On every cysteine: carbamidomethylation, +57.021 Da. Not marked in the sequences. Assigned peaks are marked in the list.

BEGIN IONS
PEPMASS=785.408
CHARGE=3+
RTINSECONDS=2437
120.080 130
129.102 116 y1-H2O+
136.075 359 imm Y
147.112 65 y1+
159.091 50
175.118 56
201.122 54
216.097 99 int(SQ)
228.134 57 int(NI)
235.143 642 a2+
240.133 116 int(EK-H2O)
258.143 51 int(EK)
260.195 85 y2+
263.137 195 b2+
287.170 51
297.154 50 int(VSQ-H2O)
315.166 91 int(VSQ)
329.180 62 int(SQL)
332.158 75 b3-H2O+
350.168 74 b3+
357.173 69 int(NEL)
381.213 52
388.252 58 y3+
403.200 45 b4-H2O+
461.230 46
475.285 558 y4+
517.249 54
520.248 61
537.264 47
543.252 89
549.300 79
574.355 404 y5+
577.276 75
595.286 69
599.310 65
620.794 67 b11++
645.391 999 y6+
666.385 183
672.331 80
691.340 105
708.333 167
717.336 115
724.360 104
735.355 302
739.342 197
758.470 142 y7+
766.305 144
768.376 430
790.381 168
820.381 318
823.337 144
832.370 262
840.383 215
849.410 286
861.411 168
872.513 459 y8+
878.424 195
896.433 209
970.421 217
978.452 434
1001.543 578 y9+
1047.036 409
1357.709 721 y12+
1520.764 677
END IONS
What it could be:
#1 YVSAGVEKYNELENIAVSQLK | high, 99%
Modified residues: none; Chemical formula: C105H168N26O35; Theoretical neutral mass: 2353.2165 Da; Share of listed intensity explained: 49%; Bond coverage: 13 of 20; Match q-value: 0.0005; Observed mass: 2353.202 Da; Residues the ladder does not order: Y1-V2, A4-Y9, N10-E11

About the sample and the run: Species: Polytomella sp. SAG 198.80. Recorded for this sample: strain: SAG 198.80; material: cells; medium: HAP medium with acetate (1 gC/L); time: exponential growth phase. The digestion used trypsin. MS/MS acquired on Q Exactive HF.